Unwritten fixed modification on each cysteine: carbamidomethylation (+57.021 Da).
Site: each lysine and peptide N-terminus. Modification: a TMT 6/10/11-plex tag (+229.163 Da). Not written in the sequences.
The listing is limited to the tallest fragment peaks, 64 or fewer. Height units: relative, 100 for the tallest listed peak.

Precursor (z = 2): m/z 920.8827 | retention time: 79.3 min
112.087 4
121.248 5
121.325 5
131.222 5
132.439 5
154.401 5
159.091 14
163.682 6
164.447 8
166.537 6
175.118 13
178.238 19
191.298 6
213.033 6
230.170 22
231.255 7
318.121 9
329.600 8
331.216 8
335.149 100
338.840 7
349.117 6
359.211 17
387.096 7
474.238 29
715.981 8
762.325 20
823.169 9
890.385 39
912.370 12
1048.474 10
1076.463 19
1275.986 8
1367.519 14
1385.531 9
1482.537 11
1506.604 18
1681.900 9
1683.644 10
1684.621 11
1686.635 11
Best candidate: EDCQQWWEDCR (very high, 99%)
Modifications: only the fixed ones
Monoisotopic mass: 1839.7508 Da
Precursor error: +0.0 ppm
Intensity explained: 66%
Backbone bonds with an ion: 7 of 10
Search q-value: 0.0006
Measured neutral mass: 1839.751 Da
Residues whose order the peaks leave open: C3-Q4, W7-D9
Fragment assignments:
  112.087 imm(R-NH3)
  159.091 imm(W)
  175.118 y1
  230.170 intact tag
  318.121 y2-NH3
  331.216 a1
  335.149 y2
  359.211 b1
  474.238 b2
  762.325 b4
  890.385 b5
  912.370 precursor-NH3(2+)
  1048.474 a6
  1076.463 b6
  1367.519 y9
  1482.537 y10
  1506.604 b9

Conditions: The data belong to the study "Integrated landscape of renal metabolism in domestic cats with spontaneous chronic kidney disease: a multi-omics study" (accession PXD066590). Species of origin: Felis catus. Sample conditions: material: kidney cortex. The proteins were cleaved with trypsin. Source instrument: Orbitrap Fusion Lumos.